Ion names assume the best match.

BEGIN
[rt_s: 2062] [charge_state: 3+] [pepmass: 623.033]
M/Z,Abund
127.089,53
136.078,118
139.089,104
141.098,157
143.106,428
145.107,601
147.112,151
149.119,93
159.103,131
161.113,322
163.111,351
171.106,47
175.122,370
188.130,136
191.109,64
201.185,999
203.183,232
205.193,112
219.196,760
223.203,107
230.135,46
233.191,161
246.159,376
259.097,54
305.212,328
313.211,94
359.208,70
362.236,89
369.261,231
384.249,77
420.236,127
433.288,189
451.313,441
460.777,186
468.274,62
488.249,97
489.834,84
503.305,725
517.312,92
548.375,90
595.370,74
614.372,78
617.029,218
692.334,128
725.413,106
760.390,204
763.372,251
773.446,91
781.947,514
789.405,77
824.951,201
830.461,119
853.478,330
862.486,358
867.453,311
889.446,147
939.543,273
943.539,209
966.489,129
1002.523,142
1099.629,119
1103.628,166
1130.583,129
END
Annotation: 175.122 -> y1; 305.212 -> cleaved tag; 369.261 -> b1 2+; 433.288 -> b2 2+; 489.834 -> b3 2+; 517.312 -> y4; 617.029 -> parent-H2O 3+; 760.390 -> y6; 889.446 -> y7; 1002.523 -> y8; 1130.583 -> y9
Possible peptides:
1) (+304.21)-K(+304.21)QLENETIQR	0.90
Modified residues: an iTRAQ 8-plex tag on the N-terminus and an iTRAQ 8-plex tag on K1
Formula: C66[13C]14H139N23[15N]2O25
Theoretical neutral mass: 1866.0784 Da
Share of listed intensity explained: 16%
Bonds covered: 6 of 9
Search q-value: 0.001
Source protein: Sucrose-phosphate synthase (LLUT_LOCUS31532, A0AAV1Y905)
Position in protein: 89-98
Observed mass: 1866.077 Da

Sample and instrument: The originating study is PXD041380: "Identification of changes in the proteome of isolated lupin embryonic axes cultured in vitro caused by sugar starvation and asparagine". The study covers Lupinus albus and Lupinus mutabilis. Sample details: material: embryonic axes; time: 96 h in vitro culture; medium: Heller medium. Protein digestion was performed with trypsin. Measurements were performed with Q Exactive as the instrument.